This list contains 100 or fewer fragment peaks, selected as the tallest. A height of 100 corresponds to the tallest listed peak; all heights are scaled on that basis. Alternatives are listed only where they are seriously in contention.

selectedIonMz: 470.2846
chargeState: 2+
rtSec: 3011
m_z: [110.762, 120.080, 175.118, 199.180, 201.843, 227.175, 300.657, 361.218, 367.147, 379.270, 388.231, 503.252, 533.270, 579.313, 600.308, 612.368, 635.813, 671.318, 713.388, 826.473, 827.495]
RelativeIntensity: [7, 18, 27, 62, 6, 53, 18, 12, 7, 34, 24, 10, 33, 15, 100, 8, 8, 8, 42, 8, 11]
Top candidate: LLLPDNVR 0.99
PTMs: none
Calculated monoisotopic mass: 938.5549 Da
Error: -0.3 ppm
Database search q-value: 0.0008
Species: Homo sapiens
What each peak is: y1 at 175.118; a2 at 199.180; b2 at 227.175; y5^2+ at 300.657; y3 at 388.231; y4 at 503.252; y5 at 600.308; y6 at 713.388; y7 at 826.473

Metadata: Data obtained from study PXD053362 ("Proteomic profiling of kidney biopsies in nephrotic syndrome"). The sample was taken from Homo sapiens. Sample conditions: material: laser-microdissected kidney biopsy tissue (FFPE); clinical group: idiopathic nephrotic syndrome. Protein cleavage by trypsin. Spectra were recorded on Orbitrap Exploris 480 using HCD fragmentation.